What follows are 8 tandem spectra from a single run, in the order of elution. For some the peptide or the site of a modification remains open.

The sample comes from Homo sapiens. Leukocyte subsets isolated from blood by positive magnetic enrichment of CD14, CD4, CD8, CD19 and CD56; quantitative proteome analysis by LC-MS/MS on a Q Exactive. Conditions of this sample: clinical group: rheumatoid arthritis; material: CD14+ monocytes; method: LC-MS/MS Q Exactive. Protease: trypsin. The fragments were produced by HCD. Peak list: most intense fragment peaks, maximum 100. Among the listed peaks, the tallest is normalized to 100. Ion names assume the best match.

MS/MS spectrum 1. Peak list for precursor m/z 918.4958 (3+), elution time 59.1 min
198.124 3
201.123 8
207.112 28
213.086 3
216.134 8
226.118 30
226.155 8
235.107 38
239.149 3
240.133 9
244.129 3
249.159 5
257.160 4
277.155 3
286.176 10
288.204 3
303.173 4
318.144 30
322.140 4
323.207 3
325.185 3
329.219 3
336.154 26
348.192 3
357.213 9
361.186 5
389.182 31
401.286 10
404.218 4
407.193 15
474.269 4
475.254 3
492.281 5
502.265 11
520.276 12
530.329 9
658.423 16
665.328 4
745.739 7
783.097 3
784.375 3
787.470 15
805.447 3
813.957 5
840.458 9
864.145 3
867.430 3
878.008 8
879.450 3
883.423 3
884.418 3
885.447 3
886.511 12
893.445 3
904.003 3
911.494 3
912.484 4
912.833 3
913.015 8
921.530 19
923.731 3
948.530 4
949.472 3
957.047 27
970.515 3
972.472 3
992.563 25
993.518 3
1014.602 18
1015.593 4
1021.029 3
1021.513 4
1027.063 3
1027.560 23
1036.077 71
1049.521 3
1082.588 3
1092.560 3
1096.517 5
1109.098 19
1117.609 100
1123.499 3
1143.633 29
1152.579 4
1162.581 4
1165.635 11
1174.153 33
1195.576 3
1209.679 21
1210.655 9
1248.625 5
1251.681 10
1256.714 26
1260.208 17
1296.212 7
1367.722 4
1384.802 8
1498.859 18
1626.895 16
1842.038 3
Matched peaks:
- y2, 288.204
- y3, 401.286
- y4, 530.329
- y5, 658.423
- y6, 787.470
- y8, 1014.602
- y9, 1143.633
- y10, 1256.714
- y11, 1384.802
- y12, 1498.859
- y13, 1626.895
- y13++, 813.957
- y14++, 878.008
- y15, 1842.038
- y15++, 921.530
- y16++, 957.047
- y17++, 992.563
- y18++, 1036.077
- y19++, 1117.609
- y20++, 1174.153
- y21++, 1209.679
- y22++, 1260.208
- y23+++, 864.145
- b2, 235.107
- b3, 336.154
- b4, 407.193
- b5, 520.276
- y4-NH3++, 257.160
- y13-NH3++, 805.447
- y15-NH3++, 913.015
- y16-NH3++, 948.530
- y18-H2O++, 1027.063
- y18-NH3++, 1027.560
- y19-NH3++, 1109.098
- y20-NH3++, 1165.635
- y22-NH3++, 1251.681
- b3-H2O, 318.144
- b4-H2O, 389.182
- b5-H2O, 502.265
- b6-H2O, 665.328
- a2, 207.112
- a5, 492.281
- precursor-H2O+++, 912.484
- precursor-NH3+++, 912.833
- internal SK-H2O, 198.124
- internal SK, 216.134
- internal ATA-H2O, 226.118
- internal ATA, 244.129
- internal LY-CO, 249.159
- internal LY, 277.155
- internal TAL, 286.176
- internal YSA, 322.140
- internal ALY, 348.192
- internal VEK, 357.213
Peptide: YATALYSAASKQNKLEQVEKELLR
Estimated confidence: very high, 99%
Formula: C122H201N33O39 | Precursor error: -3.8 ppm | Observed mass: 2752.466 Da

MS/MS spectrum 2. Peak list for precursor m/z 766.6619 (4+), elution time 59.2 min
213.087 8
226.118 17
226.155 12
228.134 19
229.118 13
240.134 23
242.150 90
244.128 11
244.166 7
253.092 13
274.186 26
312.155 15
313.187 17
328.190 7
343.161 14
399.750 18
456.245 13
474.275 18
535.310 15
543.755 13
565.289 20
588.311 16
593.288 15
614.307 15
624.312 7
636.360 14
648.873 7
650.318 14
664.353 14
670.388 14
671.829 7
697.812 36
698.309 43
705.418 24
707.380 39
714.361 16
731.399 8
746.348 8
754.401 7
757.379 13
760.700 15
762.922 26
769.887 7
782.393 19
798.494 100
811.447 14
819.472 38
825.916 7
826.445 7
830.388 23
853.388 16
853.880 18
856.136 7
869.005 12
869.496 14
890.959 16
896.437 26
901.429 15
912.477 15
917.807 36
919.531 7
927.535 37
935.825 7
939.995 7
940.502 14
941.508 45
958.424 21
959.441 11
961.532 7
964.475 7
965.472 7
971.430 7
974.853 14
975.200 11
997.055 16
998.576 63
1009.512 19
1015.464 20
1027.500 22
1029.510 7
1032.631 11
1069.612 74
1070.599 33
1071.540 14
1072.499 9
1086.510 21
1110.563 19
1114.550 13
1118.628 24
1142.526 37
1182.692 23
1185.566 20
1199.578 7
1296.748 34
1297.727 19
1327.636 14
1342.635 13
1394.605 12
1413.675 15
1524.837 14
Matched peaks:
- y4, 474.275
- y7, 798.494
- y7++, 399.750
- y8, 927.535
- y9, 998.576
- y10, 1069.612
- y10++, 535.310
- y11, 1182.692
- y12, 1296.748
- y12++, 648.873
- y13++, 705.418
- y14, 1524.837
- y14++, 762.922
- y15++, 819.472
- y16++, 869.005
- y18++, 961.532
- y19++, 997.055
- y26+++, 917.807
- y27+++, 941.508
- b3, 242.150
- b4, 313.187
- b10, 958.424
- b11, 1071.540
- b13, 1199.578
- b14, 1327.636
- y14-NH3++, 754.401
- internal PK, 226.155
- internal QV, 228.134
- internal LD, 229.118
- internal DIN, 343.161
- internal QVLD, 456.245
Peptide: AAVAGEDGRMIAGQVLDINLAAEPKVNRGK
Estimated confidence: very high, 99%
Formula: C130H223N41O42S | Precursor error: -3.6 ppm | Observed mass: 3062.618 Da

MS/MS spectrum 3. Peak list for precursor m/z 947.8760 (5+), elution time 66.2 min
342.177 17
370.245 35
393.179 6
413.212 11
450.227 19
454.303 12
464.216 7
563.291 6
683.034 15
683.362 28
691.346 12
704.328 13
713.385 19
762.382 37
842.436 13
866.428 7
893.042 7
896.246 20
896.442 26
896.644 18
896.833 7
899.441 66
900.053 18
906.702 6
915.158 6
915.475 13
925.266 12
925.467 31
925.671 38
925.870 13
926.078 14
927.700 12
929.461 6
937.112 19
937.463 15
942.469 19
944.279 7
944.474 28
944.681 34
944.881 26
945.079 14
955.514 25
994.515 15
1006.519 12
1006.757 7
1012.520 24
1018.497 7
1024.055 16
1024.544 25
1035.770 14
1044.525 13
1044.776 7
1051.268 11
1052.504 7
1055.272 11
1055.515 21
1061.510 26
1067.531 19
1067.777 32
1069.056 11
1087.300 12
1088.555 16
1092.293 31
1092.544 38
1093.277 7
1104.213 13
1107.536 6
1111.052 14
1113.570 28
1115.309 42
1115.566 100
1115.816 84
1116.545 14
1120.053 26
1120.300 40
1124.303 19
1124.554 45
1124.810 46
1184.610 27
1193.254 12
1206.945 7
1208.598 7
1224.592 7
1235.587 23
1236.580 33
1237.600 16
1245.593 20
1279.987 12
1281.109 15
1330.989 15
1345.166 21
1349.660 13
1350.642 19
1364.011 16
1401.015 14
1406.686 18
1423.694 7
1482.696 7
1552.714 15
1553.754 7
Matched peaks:
- y3, 393.179
- y4, 464.216
- y5, 563.291
- y6, 691.346
- y7, 762.382
- y8, 899.441
- y8++, 450.227
- y9, 1012.520
- y10, 1113.570
- y11, 1184.610
- y17++, 955.514
- y18++, 1024.055
- y18+++, 683.034
- y39^5, 925.266
- b3, 370.245
- b6, 713.385
- b7, 842.436
- b14++, 866.428
- b18++, 1116.545
- b20++, 1245.593
- b21++, 1281.109
- b22++, 1345.166
- b25+++, 1018.497
- b26+++, 1061.510
- b27+++, 1104.213
- y9-H2O, 994.515
- b9-NH3, 1067.531
- b18-H2O++, 1107.536
- b20-H2O++, 1236.580
- precursor-H2O^5, 944.279
- precursor-NH3^5, 944.474
- y39^5 M+1, 925.467
- y39^5 M+2, 925.671
- y39^5 M+3, 925.870
- precursor-NH3^5 M+1, 944.681
- precursor-NH3^5 M+2, 944.881
- precursor-NH3^5 M+3, 945.079
Peptide: LKQVEDEKNSFREQLEEEEEAKHNLEKQIATLHAQVADMK
Estimated confidence: very high, 99%
Formula: C202H328N58O71S | Precursor error: -2.6 ppm | Observed mass: 4734.344 Da

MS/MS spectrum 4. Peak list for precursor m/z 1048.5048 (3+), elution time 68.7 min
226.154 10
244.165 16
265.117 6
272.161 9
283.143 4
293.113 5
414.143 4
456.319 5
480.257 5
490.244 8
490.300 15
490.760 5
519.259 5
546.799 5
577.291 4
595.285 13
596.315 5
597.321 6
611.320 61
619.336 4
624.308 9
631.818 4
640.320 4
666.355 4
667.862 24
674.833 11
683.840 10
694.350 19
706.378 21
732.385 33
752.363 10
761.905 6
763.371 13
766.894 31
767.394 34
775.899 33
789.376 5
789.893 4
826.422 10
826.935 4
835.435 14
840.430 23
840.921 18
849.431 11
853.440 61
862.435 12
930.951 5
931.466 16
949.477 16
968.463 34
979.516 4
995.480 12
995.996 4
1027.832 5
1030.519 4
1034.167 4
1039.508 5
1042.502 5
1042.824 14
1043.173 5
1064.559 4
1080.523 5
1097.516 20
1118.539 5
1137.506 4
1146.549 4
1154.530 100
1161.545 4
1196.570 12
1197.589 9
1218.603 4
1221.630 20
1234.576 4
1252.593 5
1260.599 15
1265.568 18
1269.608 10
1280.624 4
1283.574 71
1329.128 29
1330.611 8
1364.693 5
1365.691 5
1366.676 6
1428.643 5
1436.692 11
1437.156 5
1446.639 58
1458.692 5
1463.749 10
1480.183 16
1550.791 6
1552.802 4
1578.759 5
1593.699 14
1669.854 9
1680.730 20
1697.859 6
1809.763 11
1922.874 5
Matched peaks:
- y4, 490.300
- y5, 619.336
- y6, 706.378
- y7, 853.440
- y8, 968.463
- y9, 1097.516
- y10, 1154.530
- y11, 1283.574
- y12, 1446.639
- y13, 1593.699
- y14, 1680.730
- y15, 1809.763
- y16, 1922.874
- y20++, 1196.570
- y21++, 1260.599
- y22++, 1329.128
- y24++, 1436.692
- y25++, 1480.183
- b3, 272.161
- b6, 624.308
- b7, 752.363
- b9, 979.516
- b10++, 546.799
- b11, 1221.630
- b11++, 611.320
- b12++, 667.862
- b13, 1463.749
- b13++, 732.385
- b14, 1550.791
- b14++, 775.899
- b15, 1697.859
- b15++, 849.431
- b16++, 930.951
- b17++, 995.480
- y7-H2O, 835.435
- y10-NH3, 1137.506
- y11-H2O, 1265.568
- y12-H2O, 1428.643
- b14-H2O++, 766.894
- b14-NH3++, 767.394
- b15-H2O++, 840.430
- b15-NH3++, 840.921
- a3, 244.165
- a6, 596.315
- a15, 1669.854
- precursor-H2O+++, 1042.502
- precursor-NH3+++, 1042.824
- internal YE-CO, 265.117
- internal YE, 293.113
Peptide: ALSSQHQARIEIESFYEGEDFSETLTR
Estimated confidence: very high, 99%
Formula: C136H207N37O49 | Precursor error: +2.6 ppm | Observed mass: 3142.493 Da

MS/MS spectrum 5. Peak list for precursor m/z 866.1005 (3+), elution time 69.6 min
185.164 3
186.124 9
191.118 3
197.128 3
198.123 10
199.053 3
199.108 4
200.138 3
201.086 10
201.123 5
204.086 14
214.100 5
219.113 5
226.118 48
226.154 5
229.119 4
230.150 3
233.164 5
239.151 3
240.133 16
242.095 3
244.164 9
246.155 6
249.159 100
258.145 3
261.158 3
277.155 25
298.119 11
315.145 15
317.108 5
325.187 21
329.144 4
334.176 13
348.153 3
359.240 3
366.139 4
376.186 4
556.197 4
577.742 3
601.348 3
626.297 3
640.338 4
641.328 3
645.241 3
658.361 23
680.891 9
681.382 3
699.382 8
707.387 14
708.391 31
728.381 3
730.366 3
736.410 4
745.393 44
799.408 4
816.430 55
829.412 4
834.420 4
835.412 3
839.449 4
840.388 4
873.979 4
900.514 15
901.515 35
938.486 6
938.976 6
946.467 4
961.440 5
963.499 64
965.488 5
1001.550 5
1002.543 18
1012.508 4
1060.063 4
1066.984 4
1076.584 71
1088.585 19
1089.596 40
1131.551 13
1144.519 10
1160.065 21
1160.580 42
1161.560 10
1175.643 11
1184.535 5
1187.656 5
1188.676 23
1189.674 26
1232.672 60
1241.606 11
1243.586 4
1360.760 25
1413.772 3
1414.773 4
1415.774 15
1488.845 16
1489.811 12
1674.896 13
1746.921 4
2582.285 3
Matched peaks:
- y2, 246.155
- y3, 359.240
- y5, 601.348
- y6, 658.361
- y7, 745.393
- y8, 816.430
- y9, 963.499
- y10, 1076.584
- y11, 1175.643
- y12, 1232.672
- y13, 1360.760
- y13++, 680.891
- y15, 1674.896
- y21++, 1131.551
- y22++, 1160.065
- y23++, 1241.606
- b2, 277.155
- b3, 334.176
- y6-NH3, 641.328
- y8-NH3, 799.408
- y9-NH3, 946.467
- y14-NH3++, 736.410
- a2, 249.159
- internal KG, 186.124
- internal FA-CO, 191.118
- internal EA, 201.086
- internal FA, 219.113
- internal LF-CO, 233.164
- internal LF, 261.158
- internal WQ, 315.145
- internal GSGD, 317.108
- internal QEA, 329.144
Peptide: LYGSGDQEAWQKGVLFASGQNLAR picked at isotope +1
Estimated confidence: low, 50%
Next best: LYGSGDQEAWQ(+0.98)KGVLFASGQNLAR [very low, 35%]
A deamidated peptide is hard to tell from a heavier isotope of the unmodified one.
Observed mass: 2595.280 Da (M+1 peak)

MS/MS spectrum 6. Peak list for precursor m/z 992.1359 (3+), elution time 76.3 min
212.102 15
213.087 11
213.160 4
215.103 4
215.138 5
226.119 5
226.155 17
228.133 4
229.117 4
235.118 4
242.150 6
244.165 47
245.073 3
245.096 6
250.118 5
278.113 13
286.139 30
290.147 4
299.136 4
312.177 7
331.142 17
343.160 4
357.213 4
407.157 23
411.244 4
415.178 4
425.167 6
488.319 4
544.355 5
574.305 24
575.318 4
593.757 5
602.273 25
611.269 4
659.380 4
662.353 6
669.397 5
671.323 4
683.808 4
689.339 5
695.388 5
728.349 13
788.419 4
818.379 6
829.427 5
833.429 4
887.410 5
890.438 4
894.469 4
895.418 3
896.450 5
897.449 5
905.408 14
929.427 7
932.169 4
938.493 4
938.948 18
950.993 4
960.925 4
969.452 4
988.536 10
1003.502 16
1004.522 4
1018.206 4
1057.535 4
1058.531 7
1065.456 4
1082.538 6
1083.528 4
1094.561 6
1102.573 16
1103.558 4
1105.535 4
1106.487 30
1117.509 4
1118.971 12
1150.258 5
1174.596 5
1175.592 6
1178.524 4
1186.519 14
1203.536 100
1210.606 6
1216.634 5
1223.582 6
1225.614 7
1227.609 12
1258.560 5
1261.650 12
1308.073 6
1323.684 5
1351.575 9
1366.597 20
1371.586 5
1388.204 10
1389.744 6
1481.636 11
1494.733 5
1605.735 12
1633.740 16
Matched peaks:
- y2, 312.177
- y3, 411.244
- y4, 574.305
- y5, 689.339
- y6, 818.379
- y7, 905.408
- y9, 1106.487
- y10, 1203.536
- y10++, 602.273
- y11, 1366.597
- y11++, 683.808
- y12, 1481.636
- b3, 286.139
- b7, 728.349
- b9, 1003.502
- b10, 1102.573
- y5-H2O, 671.323
- y7-H2O, 887.410
- y10-NH3, 1186.519
- y10-NH3++, 593.757
- b6-H2O, 611.269
- internal PNS, 299.136
- internal KFVI, 488.319
Peptide: GLDVEDVKFVINYDYPNSSEDYVHR picked at isotope +1
Estimated confidence: high, 90%
Formula: C133H193N33O45 | Observed mass: 2973.386 Da (M+1 peak)

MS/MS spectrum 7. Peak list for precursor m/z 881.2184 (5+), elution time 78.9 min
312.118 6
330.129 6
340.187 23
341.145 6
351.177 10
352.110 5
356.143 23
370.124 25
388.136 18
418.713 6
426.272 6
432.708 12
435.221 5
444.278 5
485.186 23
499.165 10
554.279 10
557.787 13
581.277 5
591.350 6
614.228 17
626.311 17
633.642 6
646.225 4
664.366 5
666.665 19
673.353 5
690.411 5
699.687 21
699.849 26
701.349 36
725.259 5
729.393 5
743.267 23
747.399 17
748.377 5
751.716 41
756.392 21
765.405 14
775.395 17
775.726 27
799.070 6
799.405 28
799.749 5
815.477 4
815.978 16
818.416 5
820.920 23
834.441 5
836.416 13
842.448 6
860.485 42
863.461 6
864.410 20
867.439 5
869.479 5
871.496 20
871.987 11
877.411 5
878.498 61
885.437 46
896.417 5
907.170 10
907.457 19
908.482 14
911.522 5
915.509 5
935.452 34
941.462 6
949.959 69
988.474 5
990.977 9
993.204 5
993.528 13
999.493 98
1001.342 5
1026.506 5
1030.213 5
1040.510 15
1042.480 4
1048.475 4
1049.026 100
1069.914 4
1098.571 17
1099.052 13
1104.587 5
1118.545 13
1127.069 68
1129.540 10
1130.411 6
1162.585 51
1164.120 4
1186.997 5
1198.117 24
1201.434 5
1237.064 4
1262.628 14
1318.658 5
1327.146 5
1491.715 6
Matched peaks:
- y10++, 557.787
- y11++, 626.311
- y12++, 699.849
- y13++, 756.392
- y14++, 820.920
- y15++, 885.437
- y16++, 949.959
- y16+++, 633.642
- y17++, 999.493
- y17+++, 666.665
- y18++, 1049.026
- y18+++, 699.687
- y19++, 1098.571
- y20++, 1127.069
- y20+++, 751.716
- y21++, 1162.585
- y21+++, 775.395
- y22++, 1198.117
- y22+++, 799.070
- y23++, 1262.628
- y24++, 1327.146
- b4, 435.221
- b6, 664.366
- b7, 765.405
- b8, 878.498
- b10, 1104.587
- b13, 1491.715
- y17-NH3++, 990.977
- y18-NH3++, 1040.510
- y20-NH3++, 1118.545
- b7-H2O, 747.399
- b7-NH3, 748.377
- b8-H2O, 860.485
- internal EEA-H2O, 312.118
- internal EEA, 330.129
- internal IPE, 340.187
- internal PEE, 356.143
- internal EEE-H2O, 370.124
- internal EEE, 388.136
- internal KTTI, 444.278
- internal PEEE, 485.186
- internal PEEEE, 614.228
- internal PEEEEE, 743.267
- y21+++ M+1, 775.726
Peptide: STVFKTTIPEEEEEEEEAAGVVVEEELFHQQGTPRASNR
Estimated confidence: high, 90%
Formula: C188H293N51O71 | Precursor error: -7.5 ppm | Observed mass: 4401.056 Da

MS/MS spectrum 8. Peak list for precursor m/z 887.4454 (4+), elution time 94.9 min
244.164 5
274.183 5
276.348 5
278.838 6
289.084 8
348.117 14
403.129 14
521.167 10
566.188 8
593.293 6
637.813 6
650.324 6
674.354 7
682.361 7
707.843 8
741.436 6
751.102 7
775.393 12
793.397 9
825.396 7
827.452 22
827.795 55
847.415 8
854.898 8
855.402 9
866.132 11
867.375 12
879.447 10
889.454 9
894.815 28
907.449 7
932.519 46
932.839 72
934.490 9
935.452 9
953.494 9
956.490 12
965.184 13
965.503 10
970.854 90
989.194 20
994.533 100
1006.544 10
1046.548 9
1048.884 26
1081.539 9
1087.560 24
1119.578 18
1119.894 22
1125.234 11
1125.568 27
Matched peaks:
- y10, 1006.544
- y22+++, 827.452
- y24+++, 894.815
- y25+++, 932.519
- y26+++, 970.854
- y27+++, 994.533
- y28+++, 1048.884
- y30+++, 1125.234
- b2, 289.084
- b3, 403.129
- b4, 566.188
- y30+++ M+1, 1125.568
Peptide: (+42.01)-MDNYADLSDTELTTLLRRYNIPHGPVVGSTR
Estimated confidence: high, 90%
Formula: C153H244N44O51S | Precursor error: -1.3 ppm | Observed mass: 3545.752 Da